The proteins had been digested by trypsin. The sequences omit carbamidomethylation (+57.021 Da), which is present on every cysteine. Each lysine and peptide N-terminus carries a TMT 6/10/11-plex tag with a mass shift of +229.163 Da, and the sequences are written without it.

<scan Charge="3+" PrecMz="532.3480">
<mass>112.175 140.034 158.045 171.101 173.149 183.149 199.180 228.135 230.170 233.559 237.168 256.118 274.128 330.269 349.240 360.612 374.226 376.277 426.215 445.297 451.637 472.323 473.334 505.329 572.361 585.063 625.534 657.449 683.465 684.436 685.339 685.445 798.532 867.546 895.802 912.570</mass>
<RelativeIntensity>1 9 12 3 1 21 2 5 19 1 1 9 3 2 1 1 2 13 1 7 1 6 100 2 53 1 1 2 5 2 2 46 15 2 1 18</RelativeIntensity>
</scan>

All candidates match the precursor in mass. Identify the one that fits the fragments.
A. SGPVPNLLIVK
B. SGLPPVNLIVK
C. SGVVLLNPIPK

Answer: C

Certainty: confident, 99%
Peaks accounted for:
* 376.277 = y1
* 473.334 = y2
* 237.168 = y2^2+
* 683.465 = y4
* 374.226 = b2
* 572.361 = b4
* 685.445 = b5
* 798.532 = b6
* 912.570 = b7
* 445.297 = a3
* 657.449 = a5
* 228.135 = internal-LN
* 230.170 = cleaved tag